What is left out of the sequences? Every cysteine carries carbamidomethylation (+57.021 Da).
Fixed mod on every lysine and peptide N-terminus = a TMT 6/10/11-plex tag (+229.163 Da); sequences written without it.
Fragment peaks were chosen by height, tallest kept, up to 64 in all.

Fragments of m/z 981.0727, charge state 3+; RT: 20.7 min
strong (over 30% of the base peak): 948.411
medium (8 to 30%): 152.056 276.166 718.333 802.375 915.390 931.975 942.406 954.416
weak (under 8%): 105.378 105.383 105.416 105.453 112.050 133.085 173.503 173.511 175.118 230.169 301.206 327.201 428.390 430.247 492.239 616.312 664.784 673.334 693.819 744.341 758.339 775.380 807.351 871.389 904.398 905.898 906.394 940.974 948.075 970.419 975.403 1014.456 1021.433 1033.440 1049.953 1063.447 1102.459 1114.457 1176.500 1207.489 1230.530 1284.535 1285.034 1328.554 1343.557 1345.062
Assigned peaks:
  175.12 y1 +R
  276.17 y2 +T
  492.24 y4 +SE
  718.33 y6 +PE
  904.40 y8 +GE
  1033.44 y9 +E
  301.21 b1 +A
  430.25 b2 +E
  616.31 b4 +GE
  673.33 b5 +G
  802.38 b6 +E
  1014.46 b8 +PD
  1230.53 b10 +SE
  693.82 b11^2 +R
  758.34 b12^2 +E
  871.39 b14^2 +PE
  1102.46 y10-98
  1328.55 y12-98
  664.78 y12-98^2
  807.35 y14-98^2
  915.39 y16-98^2
  1021.43 y18-98^2
  1114.46 y20-98^2
  1207.49 y22-98^2
  905.90 b15-98^2
  970.42 b16-98^2
  1063.45 b18-98^2
  1176.50 b20-98^2
  1284.54 b22-98^2
  948.41 prec-98^3
  975.40 prec-17^3
  230.17 intact tag
  906.39 b15-98^2 13C
  1285.03 b22-98^2 13C
Putative IDs:
* AEGEGEPDSEREPES[Phospho]EGEPESETR (confidence 99%)
Formula: C111[13C]4H179N31[15N]O56P; Calculated monoisotopic mass: 2940.1985 Da; Share of listed intensity explained: 74%; Backbone bonds with an ion: 16 of 23; From protein: Transcription elongation factor A protein-like 2 (TCEAL2, Q9H3H9); Protein positions: 100-123; Measured neutral mass: 2940.196 Da

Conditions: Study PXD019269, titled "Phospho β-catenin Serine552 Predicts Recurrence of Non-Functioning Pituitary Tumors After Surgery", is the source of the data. Origin (species): Homo sapiens. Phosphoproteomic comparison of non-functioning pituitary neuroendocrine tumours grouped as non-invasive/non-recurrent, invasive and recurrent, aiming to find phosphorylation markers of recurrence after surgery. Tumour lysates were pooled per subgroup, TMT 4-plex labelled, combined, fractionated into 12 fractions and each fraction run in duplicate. Recorded for this sample: material: pituitary tumour tissue; clinical group: non-functioning pituitary tumour; extract: TiO2 phosphopeptide enrichment; tmt channels: non-invasive/non-recurrent (126), invasive (127, 129), recurrent (130); fraction: bRPLC fraction 3. Proteolysis was carried out with trypsin. The instrument was LTQ Orbitrap, and the fragmentation method was HCD.